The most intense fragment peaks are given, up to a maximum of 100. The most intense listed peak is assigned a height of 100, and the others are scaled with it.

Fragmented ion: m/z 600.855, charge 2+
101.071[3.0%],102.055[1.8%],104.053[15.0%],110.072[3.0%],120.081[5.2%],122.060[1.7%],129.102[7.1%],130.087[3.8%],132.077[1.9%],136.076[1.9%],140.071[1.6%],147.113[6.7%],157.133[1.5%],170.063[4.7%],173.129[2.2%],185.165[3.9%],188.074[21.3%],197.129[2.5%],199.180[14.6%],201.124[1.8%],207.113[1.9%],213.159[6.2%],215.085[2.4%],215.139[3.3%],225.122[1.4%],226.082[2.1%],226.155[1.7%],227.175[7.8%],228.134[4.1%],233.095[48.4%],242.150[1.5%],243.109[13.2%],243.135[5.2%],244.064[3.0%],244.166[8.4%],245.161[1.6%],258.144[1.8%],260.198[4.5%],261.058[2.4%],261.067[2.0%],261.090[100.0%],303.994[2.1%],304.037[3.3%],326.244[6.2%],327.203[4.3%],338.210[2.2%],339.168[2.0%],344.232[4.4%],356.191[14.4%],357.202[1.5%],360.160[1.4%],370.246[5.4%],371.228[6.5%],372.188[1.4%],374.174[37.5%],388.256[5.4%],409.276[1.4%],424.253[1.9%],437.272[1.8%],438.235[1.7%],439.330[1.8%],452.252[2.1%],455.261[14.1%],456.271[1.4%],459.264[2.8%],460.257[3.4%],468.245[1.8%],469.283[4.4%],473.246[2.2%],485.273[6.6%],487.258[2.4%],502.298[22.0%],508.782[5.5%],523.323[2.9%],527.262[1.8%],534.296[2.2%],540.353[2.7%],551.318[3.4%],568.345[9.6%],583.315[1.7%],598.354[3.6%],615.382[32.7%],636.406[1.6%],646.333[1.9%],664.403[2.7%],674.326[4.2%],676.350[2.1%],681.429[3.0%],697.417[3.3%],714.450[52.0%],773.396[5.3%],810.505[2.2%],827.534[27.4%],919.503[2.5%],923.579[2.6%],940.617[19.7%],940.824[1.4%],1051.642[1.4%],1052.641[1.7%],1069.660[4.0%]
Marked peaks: 147.113 y1 +K | 260.198 y2 +I | 388.256 y3 +Q | 502.298 y4 +N | 615.382 y5 +L | 714.450 y6 +V | 827.534 y7 +I | 940.617 y8 +L | 1069.660 y9 +E | 261.090 b2 +ME | 374.174 b3 +L | 487.258 b4 +I | 129.102 y1-H2O | 130.087 y1-NH3 | 370.246 y3-H2O | 371.228 y3-NH3 | 485.273 y4-NH3 | 598.354 y5-NH3 | 697.417 y6-NH3 | 810.505 y7-NH3 | 1051.642 y9-H2O | 1052.641 y9-NH3 | 233.095 a2 | 459.264 a4 | 185.165 internal IV-CO | 199.180 internal LI-CO | 213.159 internal IV | 215.139 internal EL-CO | 225.122 internal EL-H2O | 227.175 internal LI | 228.134 internal LN | 242.150 internal QI | 243.109 internal NQ | 243.135 internal EL | 326.244 internal LIV | 327.203 internal VLN | 356.191 internal LNQ | 439.330 internal LIVL | 455.261 internal VLNQ | 101.071 imm. Q | 102.055 imm. E | 104.053 imm. M
Possible identities:
#1 MELIVLNQIK (confidence 99%)
Monoisotopic mass: 1199.6948 Da | Explained intensity: 75% | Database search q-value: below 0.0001 | From protein: Phosphoenolpyruvate synthase (ppsA, A0AAI8QG50) | Position in protein: 522-531

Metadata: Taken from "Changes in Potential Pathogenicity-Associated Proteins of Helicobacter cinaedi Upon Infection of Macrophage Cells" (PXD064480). The specimen is from Helicobacter cinaedi CCUG 18818 = ATCC BAA-847. Sample details: strain: ATCC BAA-847. Protease for the digest: trypsin. The instrument in this experiment was Q Exactive HF.